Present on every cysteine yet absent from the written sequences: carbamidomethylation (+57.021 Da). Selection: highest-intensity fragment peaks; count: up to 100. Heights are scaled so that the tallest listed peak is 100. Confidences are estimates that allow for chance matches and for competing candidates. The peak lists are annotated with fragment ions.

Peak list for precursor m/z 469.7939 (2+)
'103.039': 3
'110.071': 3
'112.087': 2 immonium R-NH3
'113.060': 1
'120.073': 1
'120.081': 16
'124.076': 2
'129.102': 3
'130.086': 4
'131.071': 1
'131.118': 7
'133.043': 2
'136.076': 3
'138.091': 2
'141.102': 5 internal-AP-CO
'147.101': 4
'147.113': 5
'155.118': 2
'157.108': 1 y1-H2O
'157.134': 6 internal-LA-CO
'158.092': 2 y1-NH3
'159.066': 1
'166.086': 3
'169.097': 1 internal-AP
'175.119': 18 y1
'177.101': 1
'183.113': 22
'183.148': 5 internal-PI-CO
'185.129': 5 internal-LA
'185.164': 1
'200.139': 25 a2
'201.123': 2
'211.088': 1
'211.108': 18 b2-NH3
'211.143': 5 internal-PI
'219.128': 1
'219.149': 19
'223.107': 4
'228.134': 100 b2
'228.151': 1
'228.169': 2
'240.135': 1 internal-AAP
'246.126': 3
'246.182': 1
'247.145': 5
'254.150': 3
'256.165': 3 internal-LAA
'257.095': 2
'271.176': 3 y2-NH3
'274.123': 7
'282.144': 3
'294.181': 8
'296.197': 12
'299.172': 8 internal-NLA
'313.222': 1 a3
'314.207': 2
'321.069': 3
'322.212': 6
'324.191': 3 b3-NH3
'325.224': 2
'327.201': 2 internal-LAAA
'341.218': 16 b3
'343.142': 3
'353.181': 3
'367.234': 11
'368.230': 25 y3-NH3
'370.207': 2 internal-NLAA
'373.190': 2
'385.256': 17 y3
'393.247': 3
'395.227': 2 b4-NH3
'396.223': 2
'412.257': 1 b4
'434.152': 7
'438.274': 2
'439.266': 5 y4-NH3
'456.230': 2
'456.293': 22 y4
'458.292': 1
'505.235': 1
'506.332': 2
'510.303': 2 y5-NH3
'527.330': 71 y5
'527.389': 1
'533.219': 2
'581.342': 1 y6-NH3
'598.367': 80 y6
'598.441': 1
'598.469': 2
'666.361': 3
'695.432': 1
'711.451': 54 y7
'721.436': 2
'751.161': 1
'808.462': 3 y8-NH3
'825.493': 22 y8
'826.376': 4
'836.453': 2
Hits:
#1 INLAAAPIR 0.99
Error: +2.5 ppm
Intensity explained: 70%
Protein: Protein dpy-30 homolog (CHLRE_06g279100v5, A8J1X7)
Protein's organism: Chlamydomonas reinhardtii
Observed mass: 937.573 Da

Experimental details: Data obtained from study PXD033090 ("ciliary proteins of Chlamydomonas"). The sample material stems from Chlamydomonas reinhardtii. The peptides come from proteins digested with trypsin. Precursors were fragmented using HCD; instrument: Q Exactive HF.